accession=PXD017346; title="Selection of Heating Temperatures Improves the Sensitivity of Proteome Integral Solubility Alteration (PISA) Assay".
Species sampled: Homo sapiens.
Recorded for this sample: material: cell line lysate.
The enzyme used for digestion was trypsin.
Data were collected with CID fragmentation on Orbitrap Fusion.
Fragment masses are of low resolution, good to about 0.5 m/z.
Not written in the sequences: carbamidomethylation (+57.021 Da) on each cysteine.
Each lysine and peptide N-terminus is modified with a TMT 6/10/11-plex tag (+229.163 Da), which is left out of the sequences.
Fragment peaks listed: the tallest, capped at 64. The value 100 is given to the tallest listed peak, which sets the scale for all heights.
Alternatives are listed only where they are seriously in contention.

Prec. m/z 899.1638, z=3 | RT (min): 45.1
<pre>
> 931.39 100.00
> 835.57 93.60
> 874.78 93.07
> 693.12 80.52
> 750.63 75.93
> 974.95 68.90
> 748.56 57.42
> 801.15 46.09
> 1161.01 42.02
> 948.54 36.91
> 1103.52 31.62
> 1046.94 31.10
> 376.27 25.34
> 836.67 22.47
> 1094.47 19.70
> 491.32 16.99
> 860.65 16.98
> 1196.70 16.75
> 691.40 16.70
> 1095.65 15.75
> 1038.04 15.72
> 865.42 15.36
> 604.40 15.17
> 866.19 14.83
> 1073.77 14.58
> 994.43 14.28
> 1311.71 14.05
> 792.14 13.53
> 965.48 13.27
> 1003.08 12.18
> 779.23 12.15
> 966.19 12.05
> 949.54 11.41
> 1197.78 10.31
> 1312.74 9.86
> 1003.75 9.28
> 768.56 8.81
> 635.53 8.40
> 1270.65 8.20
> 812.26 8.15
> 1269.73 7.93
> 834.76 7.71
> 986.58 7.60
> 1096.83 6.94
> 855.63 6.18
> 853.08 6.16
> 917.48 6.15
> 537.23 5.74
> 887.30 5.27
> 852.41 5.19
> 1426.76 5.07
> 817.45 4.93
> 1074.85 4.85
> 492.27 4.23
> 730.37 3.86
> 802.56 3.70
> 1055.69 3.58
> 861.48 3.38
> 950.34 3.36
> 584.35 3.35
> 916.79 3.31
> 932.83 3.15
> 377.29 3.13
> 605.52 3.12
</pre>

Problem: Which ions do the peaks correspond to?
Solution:
- y(1), 376.27
- y(2), 491.32
- y(3), 604.40
- y(4), 691.40
- y(5), 748.56
- y(6), 835.57
- y(7), 948.54
- y(8), 1095.65
- y(9), 1196.70
- y(10), 1311.71
- y(11), 1426.76
- y(13)²⁺, 812.26
- b(3), 584.35
- b(5), 768.56
- b(7), 986.58
- b(8), 1073.77
- b(10), 1269.73
- b(10)²⁺, 635.53
- b(11)²⁺, 693.12
- b(12)²⁺, 750.63
- b(13)²⁺, 801.15
- b(14)²⁺, 874.78
- b(15)²⁺, 931.39
- b(16)²⁺, 974.95
- b(17)²⁺, 1003.08
- b(18)²⁺, 1046.94
- b(19)²⁺, 1103.52
- b(20)²⁺, 1161.01
- y(5)-H2O, 730.37
- y(6)-H2O, 817.45
- b(8)-H2O, 1055.69
- b(13)-H2O²⁺, 792.14
- b(14)-H2O²⁺, 865.42
- b(16)-H2O²⁺, 965.48
- b(18)-NH3²⁺ or b(18)-H2O²⁺, 1038.04
- y(1) M+1, 377.29
- y(2) M+1, 492.27
- y(3) M+1, 605.52
- y(6) M+1, 836.67
- y(7) M+1, 949.54
- b(8) M+1, 1074.85
- y(8) M+1, 1096.83
- y(9) M+1, 1197.78
- y(10) M+1, 1312.74

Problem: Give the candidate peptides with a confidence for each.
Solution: RVVALSMSPVDDTFISGSLDK
Probability: 99%
Next best: none

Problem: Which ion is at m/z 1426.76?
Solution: For m/z 1426.76, the assignment is y(11): the last 11 residues (DDTFISGSLDK), charge 1+.

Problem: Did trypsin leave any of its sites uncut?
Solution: 1 in total, after R1.

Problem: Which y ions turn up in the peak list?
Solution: y1, y2, y3, y4, y5, y6, y7, y8, y9, y10, y11 and y13.